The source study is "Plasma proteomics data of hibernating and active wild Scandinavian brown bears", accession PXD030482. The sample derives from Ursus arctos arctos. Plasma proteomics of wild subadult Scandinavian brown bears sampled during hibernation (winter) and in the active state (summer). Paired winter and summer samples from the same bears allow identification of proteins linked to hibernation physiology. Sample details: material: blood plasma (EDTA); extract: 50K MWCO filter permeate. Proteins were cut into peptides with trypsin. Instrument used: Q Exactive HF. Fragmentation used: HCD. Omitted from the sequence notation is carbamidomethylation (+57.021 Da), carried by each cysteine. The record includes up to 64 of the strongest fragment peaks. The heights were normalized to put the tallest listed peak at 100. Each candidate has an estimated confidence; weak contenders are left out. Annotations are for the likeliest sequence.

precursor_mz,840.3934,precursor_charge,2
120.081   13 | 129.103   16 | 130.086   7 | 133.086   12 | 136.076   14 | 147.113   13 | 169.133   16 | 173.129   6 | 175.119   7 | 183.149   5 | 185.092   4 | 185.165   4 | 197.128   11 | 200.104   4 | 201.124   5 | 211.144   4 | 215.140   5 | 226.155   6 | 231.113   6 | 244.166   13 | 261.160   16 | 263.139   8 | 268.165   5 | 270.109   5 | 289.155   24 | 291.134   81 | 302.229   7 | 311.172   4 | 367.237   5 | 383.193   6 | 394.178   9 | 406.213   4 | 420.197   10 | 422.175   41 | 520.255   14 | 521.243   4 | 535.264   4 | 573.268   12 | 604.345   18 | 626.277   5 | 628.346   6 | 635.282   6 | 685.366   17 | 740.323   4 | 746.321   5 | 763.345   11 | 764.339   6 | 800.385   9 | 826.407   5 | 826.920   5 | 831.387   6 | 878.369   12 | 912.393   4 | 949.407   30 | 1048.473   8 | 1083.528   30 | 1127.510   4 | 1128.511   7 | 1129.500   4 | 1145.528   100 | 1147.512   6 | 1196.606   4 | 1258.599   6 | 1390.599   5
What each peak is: {"147.113": "y1 +K", "406.213": "y3 +CV", "520.255": "y4 +N", "635.282": "y5 +D", "763.345": "y6 +Q", "878.369": "y7 +D", "949.407": "y8 +A", "1048.473": "y9 +V", "1145.528": "y10 +P", "573.268": "y10^2", "291.134": "b2 +[Formyl]-YV", "422.175": "b3 +M", "535.264": "b4 +L", "129.103": "y1-H2O", "130.086": "y1-NH3", "746.321": "y6-NH3", "1127.510": "y10-H2O", "1128.511": "y10-NH3", "263.139": "a2", "394.178": "a3", "831.387": "precursor-H2O^2", "169.133": "int. PV-CO", "183.149": "int. LP-CO", "197.128": "int. PV", "211.144": "int. LP", "268.165": "int. PVA", "383.193": "int. PVAD", "626.277": "int. PVADQD", "136.076": "Y immonium"}
Sequences that fit:
* [Formyl]-YVMLPVADQDNCVK - 85%
Calculated mass: 1678.7695 Da
Precursor mass error: +1.6 ppm
Intensity explained: 62%
Backbone bonds with an ion: 11 of 13
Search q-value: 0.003
Observed mass: 1678.772 Da